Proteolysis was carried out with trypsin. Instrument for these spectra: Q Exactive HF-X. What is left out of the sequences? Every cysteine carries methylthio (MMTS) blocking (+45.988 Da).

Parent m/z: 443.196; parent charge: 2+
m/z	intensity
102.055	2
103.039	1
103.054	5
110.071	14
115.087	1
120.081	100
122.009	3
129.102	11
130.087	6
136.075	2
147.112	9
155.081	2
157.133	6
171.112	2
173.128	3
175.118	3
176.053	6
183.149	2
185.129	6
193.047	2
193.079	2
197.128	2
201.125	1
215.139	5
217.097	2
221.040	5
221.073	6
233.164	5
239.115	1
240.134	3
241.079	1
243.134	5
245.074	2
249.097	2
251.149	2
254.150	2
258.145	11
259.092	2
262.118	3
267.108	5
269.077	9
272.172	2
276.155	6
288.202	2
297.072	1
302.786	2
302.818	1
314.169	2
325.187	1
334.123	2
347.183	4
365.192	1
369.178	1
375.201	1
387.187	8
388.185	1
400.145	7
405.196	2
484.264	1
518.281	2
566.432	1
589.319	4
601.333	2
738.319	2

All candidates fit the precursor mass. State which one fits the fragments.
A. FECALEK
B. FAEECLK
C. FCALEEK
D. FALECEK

Final answer: C, FCALEEK. Tally of matched b and y ions: 3 for A, 2 for B, 7 for C and 3 for D.

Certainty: 0.99
Ions assigned: Imm-E at 102.06, Imm-F at 120.08, y1-H2O at 129.10, y1-NH3 at 130.09, y1 at 147.11, int. AL-CO at 157.13, int. AL at 185.13, int. CA-CO at 193.05, int. LE-CO at 215.14, int. CA at 221.04, int. EE-H2O at 241.08, int. LE at 243.13, y2-H2O at 258.15, int. EE at 259.09, a2 at 269.08, y2 at 276.16, b2 at 297.07, int. ALE at 314.17, int. CAL at 334.12, y3-H2O at 387.19, y3 at 405.20, y4 at 518.28, y5 at 589.32, y6 at 738.32